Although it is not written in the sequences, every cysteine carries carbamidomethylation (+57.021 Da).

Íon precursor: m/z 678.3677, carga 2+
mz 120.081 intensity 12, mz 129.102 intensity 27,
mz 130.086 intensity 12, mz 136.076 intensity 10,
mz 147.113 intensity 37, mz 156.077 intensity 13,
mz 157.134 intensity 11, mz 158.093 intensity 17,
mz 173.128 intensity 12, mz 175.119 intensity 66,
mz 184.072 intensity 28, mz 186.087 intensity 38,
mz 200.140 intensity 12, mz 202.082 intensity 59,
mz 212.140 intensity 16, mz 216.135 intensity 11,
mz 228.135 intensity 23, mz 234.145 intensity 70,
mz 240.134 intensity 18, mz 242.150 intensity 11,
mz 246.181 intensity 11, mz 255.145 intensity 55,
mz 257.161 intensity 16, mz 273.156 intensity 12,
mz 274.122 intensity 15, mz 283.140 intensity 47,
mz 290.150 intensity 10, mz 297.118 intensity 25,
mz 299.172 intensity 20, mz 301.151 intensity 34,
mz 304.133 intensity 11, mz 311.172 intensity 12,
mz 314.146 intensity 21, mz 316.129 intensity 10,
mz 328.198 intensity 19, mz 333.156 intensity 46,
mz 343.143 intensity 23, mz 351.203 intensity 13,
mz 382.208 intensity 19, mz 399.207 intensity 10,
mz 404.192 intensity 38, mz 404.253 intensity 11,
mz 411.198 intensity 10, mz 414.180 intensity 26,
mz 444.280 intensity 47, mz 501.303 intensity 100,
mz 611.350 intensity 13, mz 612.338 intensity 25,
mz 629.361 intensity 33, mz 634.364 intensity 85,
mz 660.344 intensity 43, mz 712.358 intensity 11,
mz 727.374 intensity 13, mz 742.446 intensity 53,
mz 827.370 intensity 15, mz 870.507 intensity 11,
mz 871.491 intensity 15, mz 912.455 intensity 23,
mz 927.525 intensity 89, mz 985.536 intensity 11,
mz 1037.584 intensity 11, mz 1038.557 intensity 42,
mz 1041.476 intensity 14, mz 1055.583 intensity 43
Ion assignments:
y1+	147.113
y2+	234.145
y4+	444.280
y5+	501.303
y6+	629.361
y7+	742.446
y8+	870.507
y9+	927.525
y10+	1055.583
b2+	202.082
b3+	301.151
b7+	727.374
b9+	912.455
y1-H2O+	129.102
y1-NH3+	130.086
y2-H2O+	216.135
y6-H2O+	611.350
y6-NH3+	612.338
y10-NH3+	1038.557
b2-H2O+	184.072
b3-H2O+	283.140
b4-H2O+	411.198
a3+	273.156
QG-CO internal	158.093
QG internal	186.087
VQ-CO internal	200.140
VQ internal	228.135
QL internal	242.150
GQL internal	299.172
QGQ internal	314.146
Top hit: [+43.0058]-GTVQGQLQGPISK
Conf.: almost certain, 99%
Share of listed intensity explained: 57%

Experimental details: The sample is from Homo sapiens. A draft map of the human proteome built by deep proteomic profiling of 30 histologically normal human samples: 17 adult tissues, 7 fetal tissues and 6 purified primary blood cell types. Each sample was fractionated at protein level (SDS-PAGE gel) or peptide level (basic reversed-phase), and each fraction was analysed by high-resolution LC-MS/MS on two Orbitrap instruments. The sample: clinical group: histologically normal; time: adult; material: CD4+ T cells; extract: basic reversed-phase peptide fractionation; method: basic reversed-phase fractionation, LTQ Orbitrap Elite; fraction: 14. Proteins were digested with trypsin. Peptide fragmentation: HCD.